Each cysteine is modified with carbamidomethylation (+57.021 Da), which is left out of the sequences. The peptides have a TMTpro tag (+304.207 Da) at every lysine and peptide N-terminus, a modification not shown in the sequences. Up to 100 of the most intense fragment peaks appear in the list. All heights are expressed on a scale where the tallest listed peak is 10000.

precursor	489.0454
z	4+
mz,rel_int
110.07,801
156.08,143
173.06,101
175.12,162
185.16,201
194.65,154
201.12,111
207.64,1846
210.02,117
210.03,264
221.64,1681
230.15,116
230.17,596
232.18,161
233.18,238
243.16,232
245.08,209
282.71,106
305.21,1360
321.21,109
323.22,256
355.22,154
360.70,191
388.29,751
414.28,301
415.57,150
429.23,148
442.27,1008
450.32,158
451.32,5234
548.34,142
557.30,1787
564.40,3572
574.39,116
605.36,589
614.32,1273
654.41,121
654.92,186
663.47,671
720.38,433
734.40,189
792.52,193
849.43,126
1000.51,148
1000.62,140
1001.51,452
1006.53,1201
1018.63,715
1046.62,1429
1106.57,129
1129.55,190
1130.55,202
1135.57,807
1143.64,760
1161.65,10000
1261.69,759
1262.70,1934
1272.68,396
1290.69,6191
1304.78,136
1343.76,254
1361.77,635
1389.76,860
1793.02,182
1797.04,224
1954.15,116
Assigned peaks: 451.32 = y1 +K, 564.40 = y2 +I, 282.71 = y2(2+), 663.47 = y3 +V, 792.52 = y4 +E, 442.27 = b1 +H, 221.64 = b1(2+), 557.30 = b2 +D, 614.32 = b3 +G, 1046.62 = b4 +K, 1161.65 = b5 +D, 1290.69 = b6 +E, 1389.76 = b7 +V, 1143.64 = b5-H2O, 1272.68 = b6-H2O, 414.28 = a1, 1018.63 = a4, 1262.70 = a6, 1361.77 = a7, 173.06 = int(DG), 245.08 = int(DE), 548.34 = int(KD), 605.36 = int(DGK), 720.38 = int(DGKD), 734.40 = int(GKDE), 110.07 = imm. H, 305.21 = intact tag
Candidate peptides:
* HDGKDEVIK | near certain
Modifications: only the fixed ones
Precursor error: +0.6 ppm
Explained intensity: 78%
Cleavages seen: 8 of 8
Protein match: Cytoplasmic FMR1-interacting protein (CYFIP1, A0A9F2R9E5)
Location: 1189-1197
Protein's organism: Python bivittatus
Precursor neutral mass: 1952.152 Da
Order taken from the database: none

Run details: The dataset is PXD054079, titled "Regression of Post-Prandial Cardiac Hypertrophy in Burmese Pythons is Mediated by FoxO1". The sample comes from Python bivittatus. Sample details: material: heart ventricle tissue; mixed: pooled feeding timepoints (TMT multiplex). Proteins were proteolysed with trypsin. Mass spectrometer: Q Exactive HF-X. Peaks come from MaxQuant's processed lists, in which most multiply charged fragments are given as 1+.